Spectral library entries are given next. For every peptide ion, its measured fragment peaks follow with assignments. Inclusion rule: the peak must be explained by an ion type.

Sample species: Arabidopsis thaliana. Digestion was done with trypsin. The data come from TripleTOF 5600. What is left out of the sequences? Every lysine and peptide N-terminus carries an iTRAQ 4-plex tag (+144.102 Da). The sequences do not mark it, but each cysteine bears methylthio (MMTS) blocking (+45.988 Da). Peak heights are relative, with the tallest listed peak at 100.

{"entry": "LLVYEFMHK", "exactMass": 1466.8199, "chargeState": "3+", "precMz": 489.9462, "ions": {"258.1905": [36, "b1"], "291.2151": [100, "y1"], "293.1143": [18, "int. YE"], "371.2805": [30, "b2"], "428.2767": [29, "y2"], "470.3453": [52, "b3"], "559.3212": [40, "y3"], "605.4211": [11, "a4"], "633.4209": [39, "b4"], "706.3856": [26, "y4"], "762.4610": [66, "b5"], "817.4106": [8, "y5-H2O"], "909.5295": [22, "b6"], "998.4985": [12, "y6"]}}
Conf.: 99%

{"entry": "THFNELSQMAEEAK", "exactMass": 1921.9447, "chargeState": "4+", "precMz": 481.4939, "ions": {"110.0678": [31, "immonium H"], "120.0810": [17, "immonium F"], "218.1597": [15, "a1"], "246.1492": [14, "y3²⁺"], "291.2081": [88, "y1"], "355.2252": [10, "a2"], "362.2480": [100, "y2"], "365.2069": [8, "b2-H2O"], "383.2095": [20, "b2"], "435.2134": [12, "b6-NH3²⁺"], "473.2792": [27, "y3-H2O"], "491.2919": [72, "y3"], "530.2794": [19, "b3"], "602.3292": [32, "y4-H2O"], "620.3365": [89, "y4"], "644.3254": [26, "b4"], "652.3076": [12, "b10²⁺"], "691.3733": [23, "y5"], "773.3717": [47, "b5"], "886.4485": [30, "b6"], "955.4784": [30, "b7-H2O"], "1083.5249": [57, "b8-H2O"], "1101.5475": [50, "b8"], "1232.5768": [24, "b9"]}}
Conf.: 99%

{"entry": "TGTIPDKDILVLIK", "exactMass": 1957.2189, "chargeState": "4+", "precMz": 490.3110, "ions": {"259.1956": [6, "y3²⁺"], "291.2123": [100, "y1"], "308.7243": [4, "y4²⁺"], "386.2118": [25, "b3-H2O"], "404.2324": [7, "b3"], "404.2998": [79, "y2"], "499.3006": [11, "b4-H2O"], "501.2950": [6, "b7²⁺"], "517.3105": [22, "b4"], "517.3817": [62, "y3"], "558.8124": [46, "b8²⁺"], "600.3113": [34, "int. PDKD"], "616.4457": [13, "y4"], "671.8887": [45, "b10²⁺"], "721.4311": [42, "b11²⁺"], "729.3994": [7, "b6"], "777.9734": [7, "b12²⁺"], "1229.6973": [39, "b9"], "1441.8683": [11, "b11"]}}
Conf.: 99%